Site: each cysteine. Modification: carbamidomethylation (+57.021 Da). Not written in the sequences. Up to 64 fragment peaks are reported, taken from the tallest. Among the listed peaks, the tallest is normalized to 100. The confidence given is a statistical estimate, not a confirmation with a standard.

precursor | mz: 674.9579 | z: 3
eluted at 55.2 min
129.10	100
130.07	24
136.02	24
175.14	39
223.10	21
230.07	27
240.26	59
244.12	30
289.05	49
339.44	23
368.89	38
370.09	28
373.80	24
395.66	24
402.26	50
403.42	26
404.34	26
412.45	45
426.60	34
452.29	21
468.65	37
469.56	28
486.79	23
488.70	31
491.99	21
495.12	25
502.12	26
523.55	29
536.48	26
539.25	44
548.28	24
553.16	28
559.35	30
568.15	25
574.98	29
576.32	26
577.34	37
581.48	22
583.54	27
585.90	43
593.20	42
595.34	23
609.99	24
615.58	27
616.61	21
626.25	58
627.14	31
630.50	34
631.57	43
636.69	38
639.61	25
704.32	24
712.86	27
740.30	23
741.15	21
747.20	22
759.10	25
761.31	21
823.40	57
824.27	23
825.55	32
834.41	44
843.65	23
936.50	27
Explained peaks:
mz,ion
175.14,y1 +R
289.05,y2 +N
402.26,y3 +I
539.25,y4 +H
626.25,y5 +S
740.30,y6 +N
761.31,y12++
502.12,b4
495.12,b8++
823.40,y7-H3PO4
936.50,y8-H3PO4
834.41,y14-H3PO4++
593.20,b10-H3PO4++
230.07,a2
627.14,y5 iso1
824.27,y7-H3PO4 iso1
Match: EKEDEENDIT[Phospho]NSHINR (95%)
Precursor error: +9.4 ppm
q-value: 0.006
From protein: Kinetochore protein SLK19 (SLK19, Q08581)
Protein positions: 256-271
Precursor neutral mass: 2021.852 Da
Residues whose order the peaks leave open: E1-D4, E5-D8, I9-T10

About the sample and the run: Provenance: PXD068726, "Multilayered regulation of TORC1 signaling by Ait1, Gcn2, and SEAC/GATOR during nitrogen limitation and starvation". The sample under study is from Saccharomyces cerevisiae. Enzymatic digestion was performed using trypsin. Instrument = Orbitrap Fusion Lumos. Fragments were measured at unit resolution, so match them within 0.5 m/z.